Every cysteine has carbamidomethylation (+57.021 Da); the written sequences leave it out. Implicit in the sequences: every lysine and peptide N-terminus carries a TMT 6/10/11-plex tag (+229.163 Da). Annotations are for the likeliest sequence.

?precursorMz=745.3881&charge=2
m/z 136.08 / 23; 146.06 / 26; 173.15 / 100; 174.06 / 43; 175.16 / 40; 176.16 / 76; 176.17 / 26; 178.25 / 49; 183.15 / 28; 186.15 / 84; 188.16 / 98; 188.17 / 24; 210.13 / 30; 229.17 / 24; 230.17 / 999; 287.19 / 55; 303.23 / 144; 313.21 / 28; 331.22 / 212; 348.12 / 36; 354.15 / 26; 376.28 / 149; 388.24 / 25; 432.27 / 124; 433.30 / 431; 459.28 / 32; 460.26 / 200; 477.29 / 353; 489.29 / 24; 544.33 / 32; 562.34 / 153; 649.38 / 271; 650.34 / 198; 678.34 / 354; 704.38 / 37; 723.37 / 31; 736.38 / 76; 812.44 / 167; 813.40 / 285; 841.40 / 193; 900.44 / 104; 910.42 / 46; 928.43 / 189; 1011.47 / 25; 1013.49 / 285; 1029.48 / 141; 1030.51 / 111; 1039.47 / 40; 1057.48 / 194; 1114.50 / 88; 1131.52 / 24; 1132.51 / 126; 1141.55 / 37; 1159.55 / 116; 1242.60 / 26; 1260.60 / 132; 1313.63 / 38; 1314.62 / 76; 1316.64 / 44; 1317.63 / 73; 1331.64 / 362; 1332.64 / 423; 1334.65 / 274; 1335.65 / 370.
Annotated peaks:
mz,ion
376.28,y1 +K
433.30,y2 +G
562.34,y3 +E
649.38,y4 +S
812.44,y5 +Y
1030.51,y6 +W[+31.9898]
1159.55,y7 +E
331.22,b1 +T
460.26,b2 +E
678.34,b3 +W[+31.9898]
841.40,b4 +Y
928.43,b5 +S
1057.48,b6 +E
1114.50,b7 +G
544.33,y3-18
1013.49,y6-17
1141.55,y7-18
910.42,b5-18
1039.47,b6-18
303.23,a1
432.27,a2
650.34,a3
813.40,a4
900.44,a5
1029.48,a6
736.38,precursor-18^2+
348.12,EW[+31.9898] internal
136.08,immonium Y
230.17,intact tag
Interpretation: TEW[+31.9898]YSEGK (confidence 90%)
Mods: dioxidation on W3
Formula: C61[13C]8H102N12[15N]2O22
Precursor error: +7.7 ppm
Matched intensity: 62%
Cleavages seen: 7 of 7
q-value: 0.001
From protein: Small ribosomal subunit protein uS3 (rpsC, B8G1X2)
Measured neutral mass: 1488.762 Da
Stretches of unproven order: none

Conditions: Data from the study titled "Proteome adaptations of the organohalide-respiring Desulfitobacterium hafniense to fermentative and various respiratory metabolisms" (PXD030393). The sample was taken from Desulfitobacterium hafniense DCB-2. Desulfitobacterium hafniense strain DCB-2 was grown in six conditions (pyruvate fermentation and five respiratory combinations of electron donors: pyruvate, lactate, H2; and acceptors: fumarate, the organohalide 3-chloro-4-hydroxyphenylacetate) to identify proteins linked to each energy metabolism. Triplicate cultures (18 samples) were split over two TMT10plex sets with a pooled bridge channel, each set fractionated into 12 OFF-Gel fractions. Experimental condition: strain: DCB-2; material: cells; extract: OFF-Gel peptide fraction; fraction: 02. Digestion was done with trypsin. Instrument: Orbitrap Fusion Lumos; fragmentation: HCD.